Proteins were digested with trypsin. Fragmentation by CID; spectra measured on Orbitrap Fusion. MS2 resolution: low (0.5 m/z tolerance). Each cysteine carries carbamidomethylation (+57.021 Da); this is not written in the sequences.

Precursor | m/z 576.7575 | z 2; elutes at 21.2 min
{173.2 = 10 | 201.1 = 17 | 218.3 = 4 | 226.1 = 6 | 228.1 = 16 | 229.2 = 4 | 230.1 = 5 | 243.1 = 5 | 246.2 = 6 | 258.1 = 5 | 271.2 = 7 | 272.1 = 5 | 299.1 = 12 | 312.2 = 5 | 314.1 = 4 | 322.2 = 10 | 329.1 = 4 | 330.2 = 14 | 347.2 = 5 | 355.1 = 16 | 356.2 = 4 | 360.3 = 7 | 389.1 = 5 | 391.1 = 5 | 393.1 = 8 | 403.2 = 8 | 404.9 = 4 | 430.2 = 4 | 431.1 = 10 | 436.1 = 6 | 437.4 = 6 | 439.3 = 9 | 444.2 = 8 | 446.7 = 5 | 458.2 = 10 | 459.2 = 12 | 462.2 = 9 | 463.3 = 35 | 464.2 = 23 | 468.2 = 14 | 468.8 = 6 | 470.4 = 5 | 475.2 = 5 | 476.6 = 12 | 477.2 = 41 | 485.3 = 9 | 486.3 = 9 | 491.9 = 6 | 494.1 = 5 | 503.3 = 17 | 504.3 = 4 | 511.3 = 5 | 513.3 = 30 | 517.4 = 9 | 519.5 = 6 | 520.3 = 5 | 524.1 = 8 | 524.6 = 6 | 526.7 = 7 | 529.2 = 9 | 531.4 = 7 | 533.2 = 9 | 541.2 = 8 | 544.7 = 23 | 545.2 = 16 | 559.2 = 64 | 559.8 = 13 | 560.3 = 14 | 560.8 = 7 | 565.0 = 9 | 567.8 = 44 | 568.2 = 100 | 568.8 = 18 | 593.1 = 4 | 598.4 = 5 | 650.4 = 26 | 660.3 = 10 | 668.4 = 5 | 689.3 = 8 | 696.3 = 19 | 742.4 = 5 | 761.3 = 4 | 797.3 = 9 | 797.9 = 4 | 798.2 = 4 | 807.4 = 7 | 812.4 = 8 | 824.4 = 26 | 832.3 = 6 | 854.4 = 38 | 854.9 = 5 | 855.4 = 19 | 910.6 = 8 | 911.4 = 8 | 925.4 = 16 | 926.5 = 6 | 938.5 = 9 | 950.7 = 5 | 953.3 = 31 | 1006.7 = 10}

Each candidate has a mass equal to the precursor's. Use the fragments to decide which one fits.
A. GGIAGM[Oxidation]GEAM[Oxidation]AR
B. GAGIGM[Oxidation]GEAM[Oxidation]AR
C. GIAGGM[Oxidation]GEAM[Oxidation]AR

A, which is GGIAGM[Oxidation]GEAM[Oxidation]AR.

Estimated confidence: high
Peak identities: {"b3": 228.1, "y2": 246.2, "a4": 271.2, "b4": 299.1, "y3": 393.1, "y9(2+)": 463.3, "y4": 464.2, "b6-18": 485.3, "b6": 503.3, "b6+i": 504.3, "p-18(2+)": 568.2, "y6": 650.4, "b8": 689.3, "b9-18": 742.4, "y7": 797.3, "y8": 854.4, "y9": 925.4, "y9+i": 926.5}